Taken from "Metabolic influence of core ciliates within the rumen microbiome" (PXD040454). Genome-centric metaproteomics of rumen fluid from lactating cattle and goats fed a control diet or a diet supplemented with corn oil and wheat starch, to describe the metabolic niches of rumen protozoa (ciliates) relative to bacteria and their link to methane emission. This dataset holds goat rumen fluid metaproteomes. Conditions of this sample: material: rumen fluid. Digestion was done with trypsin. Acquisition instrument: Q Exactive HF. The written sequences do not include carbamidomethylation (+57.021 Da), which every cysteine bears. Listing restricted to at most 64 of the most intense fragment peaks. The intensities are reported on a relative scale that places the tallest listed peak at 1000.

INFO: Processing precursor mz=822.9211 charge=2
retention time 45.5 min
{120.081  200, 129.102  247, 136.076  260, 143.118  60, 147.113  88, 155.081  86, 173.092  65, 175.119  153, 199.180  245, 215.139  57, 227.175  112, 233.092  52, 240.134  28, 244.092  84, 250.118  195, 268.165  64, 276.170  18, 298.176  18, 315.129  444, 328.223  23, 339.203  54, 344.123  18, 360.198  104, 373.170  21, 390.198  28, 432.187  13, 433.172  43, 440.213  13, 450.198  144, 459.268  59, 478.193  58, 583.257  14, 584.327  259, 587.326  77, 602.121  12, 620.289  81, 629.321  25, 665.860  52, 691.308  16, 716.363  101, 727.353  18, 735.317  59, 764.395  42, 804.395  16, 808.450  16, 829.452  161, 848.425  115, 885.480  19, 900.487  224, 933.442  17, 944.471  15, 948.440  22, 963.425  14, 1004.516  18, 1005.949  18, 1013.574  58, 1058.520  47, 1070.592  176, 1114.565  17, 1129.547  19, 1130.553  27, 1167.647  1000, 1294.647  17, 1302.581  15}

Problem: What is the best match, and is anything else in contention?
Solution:
#1 AENYPGLALEQVGQR 0.99

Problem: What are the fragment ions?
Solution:
- imm. Y, 136.076
- internal PG, 155.081
- a2, 173.092
- y1, 175.119
- internal EN, 244.092
- internal PGL, 268.165
- b3, 315.129
- internal PGLA, 339.203
- y3, 360.198
- internal NYPG, 432.187
- a4, 450.198
- y4, 459.268
- b4, 478.193
- y11++, 584.327
- y5, 587.326
- y12++, 665.860
- y6, 716.363
- y7, 829.452
- y8, 900.487
- y9, 1013.574
- b10, 1058.520
- y10, 1070.592
- y11, 1167.647

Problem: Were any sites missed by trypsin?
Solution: There are none.